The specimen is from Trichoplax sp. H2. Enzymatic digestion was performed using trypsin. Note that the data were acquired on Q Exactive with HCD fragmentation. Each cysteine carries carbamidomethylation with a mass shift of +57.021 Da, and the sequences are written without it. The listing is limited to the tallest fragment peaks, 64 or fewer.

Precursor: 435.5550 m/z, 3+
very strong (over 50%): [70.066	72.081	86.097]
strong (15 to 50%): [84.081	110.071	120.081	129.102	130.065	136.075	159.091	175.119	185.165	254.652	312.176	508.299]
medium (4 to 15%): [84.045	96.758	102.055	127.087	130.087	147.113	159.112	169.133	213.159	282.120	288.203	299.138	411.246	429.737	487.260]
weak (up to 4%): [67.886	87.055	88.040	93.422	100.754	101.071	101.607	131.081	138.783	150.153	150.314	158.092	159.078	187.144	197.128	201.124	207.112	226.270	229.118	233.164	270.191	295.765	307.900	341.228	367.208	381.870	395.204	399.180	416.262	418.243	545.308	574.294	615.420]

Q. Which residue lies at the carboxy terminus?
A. Residue: arginine (R).

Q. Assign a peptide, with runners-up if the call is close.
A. SGHLEWSPVHR 99%

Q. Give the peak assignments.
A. 70.066 is imm. P, 72.081 is imm. V, 84.045 is imm. E-18, 86.097 is imm. L/I, 102.055 is imm. E, 110.071 is imm. H, 158.092 is y1-17, 159.091 is imm. W, 169.133 is int. PV-28, 175.119 is y1, 197.128 is int. PV, 254.652 is y4(2+), 282.120 is b3, 312.176 is y2, 367.208 is a4, 395.204 is b4, 399.180 is b7(2+), 411.246 is y3, 508.299 is y4